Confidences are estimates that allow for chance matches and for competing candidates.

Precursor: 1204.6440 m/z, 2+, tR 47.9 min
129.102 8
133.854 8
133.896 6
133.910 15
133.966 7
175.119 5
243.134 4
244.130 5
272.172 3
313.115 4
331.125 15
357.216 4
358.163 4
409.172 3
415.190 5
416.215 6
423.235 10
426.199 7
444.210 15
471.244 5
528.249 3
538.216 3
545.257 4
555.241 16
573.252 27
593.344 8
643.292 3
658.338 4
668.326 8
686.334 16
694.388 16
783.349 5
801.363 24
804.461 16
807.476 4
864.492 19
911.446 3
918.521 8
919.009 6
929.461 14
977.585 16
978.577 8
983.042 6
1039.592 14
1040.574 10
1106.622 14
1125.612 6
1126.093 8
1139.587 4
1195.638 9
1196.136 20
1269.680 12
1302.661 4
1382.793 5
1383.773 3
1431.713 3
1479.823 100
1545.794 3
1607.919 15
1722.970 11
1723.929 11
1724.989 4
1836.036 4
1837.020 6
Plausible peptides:
1. SAGDLELDKPLYELGITGIFTR - almost certain
Molecular formula: C109H174N26O35
Precursor mass error: +4.1 ppm
Matched intensity: 80%
Source protein: Hydroxymethylbilane synthase (Celly_1548, F0R9P0)
Protein positions: 40-61
Organism: Cellulophaga lytica
Order not shown by the fragments: S1-A2, G3-D4, P10-L11, G18-I19, F20-T21
Fragment assignments: 175.12 (y(1)), 423.24 (y(3)), 593.34 (y(5)), 694.39 (y(6)), 807.48 (y(7)), 864.49 (y(8)), 977.59 (y(9)), 1106.62 (y(10)), 1269.68 (y(11)), 1479.82 (y(13)), 1607.92 (y(14)), 804.46 (y(14)++), 1722.97 (y(15)), 1836.04 (y(16)), 918.52 (y(16)++), 983.04 (y(17)++), 1039.59 (y(18)++), 1125.61 (y(20)++), 331.13 (b(4)), 444.21 (b(5)), 573.25 (b(6)), 686.33 (b(7)), 801.36 (b(8)), 929.46 (b(9)), 1139.59 (b(11)), 1302.66 (b(12)), 1431.71 (b(13)), 313.12 (b(4)-H2O), 426.20 (b(5)-H2O), 555.24 (b(6)-H2O), 668.33 (b(7)-H2O), 783.35 (b(8)-H2O), 911.45 (b(9)-H2O), 416.22 (a(5)), 545.26 (a(6)), 658.34 (a(7)), 1195.64 (precursor-H2O++), 1196.14 (precursor-NH3++), 243.13 (int. LE), 244.13 (int. DK), 357.22 (int. LDK), 358.16 (int. DLE), 471.24 (int. DLEL)

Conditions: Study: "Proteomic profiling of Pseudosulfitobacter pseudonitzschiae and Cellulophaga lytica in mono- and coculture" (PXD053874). Organisms in this study: Cellulophaga lytica and Pseudosulfitobacter pseudonitzschiae. Sample details: material: cells from agar colonies; medium: RMAR agar (1.2% agar). Enzyme used for proteolysis: trypsin. Run on Orbitrap Exploris 480, fragmented with HCD.